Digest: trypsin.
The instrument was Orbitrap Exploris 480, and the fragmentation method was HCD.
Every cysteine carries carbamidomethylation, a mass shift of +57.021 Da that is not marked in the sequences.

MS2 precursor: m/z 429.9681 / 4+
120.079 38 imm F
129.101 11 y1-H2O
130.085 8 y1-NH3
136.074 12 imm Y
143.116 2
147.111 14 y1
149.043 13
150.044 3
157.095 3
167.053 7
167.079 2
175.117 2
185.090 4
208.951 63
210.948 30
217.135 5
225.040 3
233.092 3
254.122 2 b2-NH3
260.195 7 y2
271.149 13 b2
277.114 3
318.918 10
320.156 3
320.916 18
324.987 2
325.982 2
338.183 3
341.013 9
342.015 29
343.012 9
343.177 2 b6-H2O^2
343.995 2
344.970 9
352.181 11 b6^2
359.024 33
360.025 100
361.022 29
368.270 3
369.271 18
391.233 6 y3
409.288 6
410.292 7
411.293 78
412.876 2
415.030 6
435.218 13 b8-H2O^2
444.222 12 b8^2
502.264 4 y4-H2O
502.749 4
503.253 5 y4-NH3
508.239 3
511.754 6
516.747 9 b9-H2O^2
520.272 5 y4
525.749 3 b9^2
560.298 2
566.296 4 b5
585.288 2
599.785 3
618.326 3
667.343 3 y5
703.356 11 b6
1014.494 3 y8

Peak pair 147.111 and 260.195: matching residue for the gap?
Observed difference: 113.084. Matching residue: leucine or isoleucine (L/I). Residue mass: 113.084.

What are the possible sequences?
RNPPTHPSYFEMIK
Posterior probability: 0.99
Alternative assignments: n/a

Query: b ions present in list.
b2, b5, b6, b8 and b9.

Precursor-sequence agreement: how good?
The calculated value is m/z 429.9686, and the resulting error is -1.2 ppm.

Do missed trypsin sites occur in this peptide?
The missed-cleavage count is 1, with no cut after R1.

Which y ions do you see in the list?
y1, y2, y3, y4, y5 and y8.